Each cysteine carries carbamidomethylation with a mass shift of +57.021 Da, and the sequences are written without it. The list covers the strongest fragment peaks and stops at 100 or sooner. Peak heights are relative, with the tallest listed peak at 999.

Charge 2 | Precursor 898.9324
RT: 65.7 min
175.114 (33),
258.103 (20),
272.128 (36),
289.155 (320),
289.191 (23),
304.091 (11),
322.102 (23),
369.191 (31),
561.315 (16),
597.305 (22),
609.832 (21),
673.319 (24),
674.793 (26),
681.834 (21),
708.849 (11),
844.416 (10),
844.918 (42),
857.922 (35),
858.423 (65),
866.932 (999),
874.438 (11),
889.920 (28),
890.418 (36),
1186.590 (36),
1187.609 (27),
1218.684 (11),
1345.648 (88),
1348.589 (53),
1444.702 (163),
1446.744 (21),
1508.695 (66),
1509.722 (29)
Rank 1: SM[Oxidation]SLPSYRPLTSGDNR
Assignment confidence: tentative
Fragment matches:
y12(2+): 681.834
b3: 322.102
b14: 1508.695
y12-NH3: 1345.648
y12-NH3(2+): 673.319
b3-H2O: 304.091
b8-CH4SO: 874.438
b14-CH4SO: 1444.702
precursor-CH4SO(2+): 866.932
precursor-H2O(2+): 889.920
precursor-NH3(2+): 890.418

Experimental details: Sampled organism(s): Mus musculus. Sample details: strain: Pkd1 flox/flox; Pax8rtTA; TetOCre; material: primary kidney cell culture; extract: anti-Anks3 immunoprecipitate, 75 kDa gel band. The proteins underwent trypsin digestion. Spectra were acquired on Q Exactive Plus.